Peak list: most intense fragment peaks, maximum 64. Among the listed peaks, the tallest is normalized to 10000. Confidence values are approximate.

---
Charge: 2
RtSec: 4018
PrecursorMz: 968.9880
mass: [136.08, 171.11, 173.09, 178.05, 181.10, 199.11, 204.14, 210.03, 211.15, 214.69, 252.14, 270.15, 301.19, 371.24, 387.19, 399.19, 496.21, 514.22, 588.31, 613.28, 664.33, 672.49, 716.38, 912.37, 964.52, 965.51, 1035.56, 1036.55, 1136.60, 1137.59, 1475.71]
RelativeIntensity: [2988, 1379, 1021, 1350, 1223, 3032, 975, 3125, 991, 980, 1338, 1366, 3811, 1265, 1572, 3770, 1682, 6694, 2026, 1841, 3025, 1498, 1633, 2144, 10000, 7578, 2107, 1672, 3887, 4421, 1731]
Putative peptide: STPTAEDVTAPLVD[-18.0106]EGAPGK
How sure: outside chance
Observed mass: 1935.961 Da
Annotated peaks: 204.14 = y2; 252.14 = int(PTA-H2O); 270.15 = int(PTA); 301.19 = y3; 387.19 = b4; 399.19 = int(PTAE); 514.22 = int(PTAED); 613.28 = int(PTAEDV); 964.52 = y10; 1035.56 = y11; 1136.60 = y12

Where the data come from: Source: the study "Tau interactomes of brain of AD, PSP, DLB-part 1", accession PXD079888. Origin (species): Homo sapiens. Conditions of this sample: material: postmortem brain; clinical group: progressive supranuclear palsy; treatment: pull-down with T18 anti-misfolded tau antibody. The protease used was trypsin. Instrument and fragmentation method: Q Exactive, HCD.